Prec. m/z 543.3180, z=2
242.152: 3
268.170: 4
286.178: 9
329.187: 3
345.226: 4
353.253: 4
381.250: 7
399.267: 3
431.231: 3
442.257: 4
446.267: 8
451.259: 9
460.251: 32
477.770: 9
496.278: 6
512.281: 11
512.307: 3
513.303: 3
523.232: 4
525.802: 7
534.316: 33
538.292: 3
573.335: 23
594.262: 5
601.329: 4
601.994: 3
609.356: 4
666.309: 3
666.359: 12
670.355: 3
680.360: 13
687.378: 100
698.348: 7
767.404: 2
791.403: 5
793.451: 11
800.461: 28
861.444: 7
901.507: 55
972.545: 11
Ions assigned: 345.226 y3 +GLR; 460.251 y4 +N(+0.98); 573.335 y5 +I; 687.378 y6 +N; 800.461 y7 +L; 901.507 y8 +T; 451.259 y8++; 972.545 y9 +A; 286.178 b3 +LAT; 513.303 b5 +LN; 670.355 y6-NH3; 442.257 y8-H2O++; 477.770 y9-H2O++; 381.250 b4-H2O; 496.278 b5-NH3; 609.356 b6-NH3; 534.316 precursor-H2O++
Candidate: LATLNIN(+0.98)GLR, probability 98%
PTMs: deamidation on N7
Chemical formula: C47H84N14O15
Calculated monoisotopic mass: 1084.6241 Da
Explained intensity: 73%
Bonds covered: 7 of 9
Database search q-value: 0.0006
Protein: Indoleamine 2,3-dioxygenase 1 (IDO1, F1N7C5)
Residues: 114-123
Residues whose order the peaks leave open: G8-R10

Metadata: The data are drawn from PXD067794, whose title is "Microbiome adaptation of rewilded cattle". The sample comes from Bos taurus. Conditions of this sample: material: feces; setting: rewilded free-ranging herd, forest and coastal foraging; extract: microbial cell protein, in-gel tryptic digest. Proteins were digested with trypsin. Measurements were performed with timsTOF Pro as the instrument.